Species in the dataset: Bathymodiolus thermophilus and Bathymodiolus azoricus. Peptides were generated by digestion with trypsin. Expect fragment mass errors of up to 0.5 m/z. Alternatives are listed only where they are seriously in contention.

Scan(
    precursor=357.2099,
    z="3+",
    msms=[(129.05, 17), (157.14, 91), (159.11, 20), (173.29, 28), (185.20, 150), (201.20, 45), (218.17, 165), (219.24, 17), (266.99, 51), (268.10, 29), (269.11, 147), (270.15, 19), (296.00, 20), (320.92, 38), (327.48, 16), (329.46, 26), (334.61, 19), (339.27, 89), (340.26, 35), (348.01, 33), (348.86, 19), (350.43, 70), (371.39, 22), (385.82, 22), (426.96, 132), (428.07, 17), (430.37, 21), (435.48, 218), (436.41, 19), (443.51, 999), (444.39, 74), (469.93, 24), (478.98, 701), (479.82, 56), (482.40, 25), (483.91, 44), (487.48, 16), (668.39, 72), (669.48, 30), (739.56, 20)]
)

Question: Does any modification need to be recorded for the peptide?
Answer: No, none.

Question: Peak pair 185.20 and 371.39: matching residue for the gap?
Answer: The peaks are 186.19 apart, matching tryptophan (W) with residue mass 186.08.

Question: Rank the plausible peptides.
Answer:
1. LAWLRPDAK | 99%

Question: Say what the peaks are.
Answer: 443.51 is y7++ | 478.98 is y8++ | 218.17 is y2+ | 185.20 is b2+ | 426.96 is b7++ | 157.14 is a2+ | 350.43 is y6++ | 201.20 is y2-NH3+ | 320.92 is b5++ | 469.93 is y8-H2O++ | 371.39 is b3+ | 430.37 is y4+

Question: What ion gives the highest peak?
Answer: For m/z 443.51, the assignment is y7++: the last 7 residues (WLRPDAK), charge 2+.

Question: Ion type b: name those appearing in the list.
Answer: b2, b3, b5 and b7.